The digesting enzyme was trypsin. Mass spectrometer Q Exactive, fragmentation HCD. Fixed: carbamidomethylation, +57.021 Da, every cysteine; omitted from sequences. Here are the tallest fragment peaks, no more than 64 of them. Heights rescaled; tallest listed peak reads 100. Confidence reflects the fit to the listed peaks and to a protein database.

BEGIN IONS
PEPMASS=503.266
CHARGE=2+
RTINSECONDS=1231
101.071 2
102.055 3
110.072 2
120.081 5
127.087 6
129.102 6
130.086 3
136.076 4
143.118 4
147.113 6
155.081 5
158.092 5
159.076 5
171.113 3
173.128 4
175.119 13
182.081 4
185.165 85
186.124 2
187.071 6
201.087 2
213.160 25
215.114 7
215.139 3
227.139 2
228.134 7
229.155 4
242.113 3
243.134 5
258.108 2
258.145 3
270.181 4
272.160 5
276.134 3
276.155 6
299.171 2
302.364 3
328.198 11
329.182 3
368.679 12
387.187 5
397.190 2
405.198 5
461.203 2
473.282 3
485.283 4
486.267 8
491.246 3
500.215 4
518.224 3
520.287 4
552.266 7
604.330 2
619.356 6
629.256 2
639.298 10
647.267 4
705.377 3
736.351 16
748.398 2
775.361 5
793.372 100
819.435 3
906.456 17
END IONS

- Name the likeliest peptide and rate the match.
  {"VLGPSFEEK": "99%"}

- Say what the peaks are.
  147.113 y1 | 276.155 y2 | 405.198 y3 | 552.266 y4 | 639.298 y5 | 736.351 y6 | 368.679 y6++ | 793.372 y7 | 397.190 y7++ | 906.456 y8 | 213.160 b2 | 270.181 b3 | 129.102 y1-H2O | 130.086 y1-NH3 | 258.145 y2-H2O | 387.187 y3-H2O | 775.361 y7-H2O | 185.165 a2 | 127.087 internal-GP-CO | 143.118 internal-LG-CO | 155.081 internal-GP | 171.113 internal-LG | 242.113 internal-GPS | 461.203 internal-PSFE | 102.055 immonium E | 120.081 immonium F

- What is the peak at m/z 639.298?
  m/z 639.298 is identified as y5, representing the last 5 residues (SFEEK), charge 1+.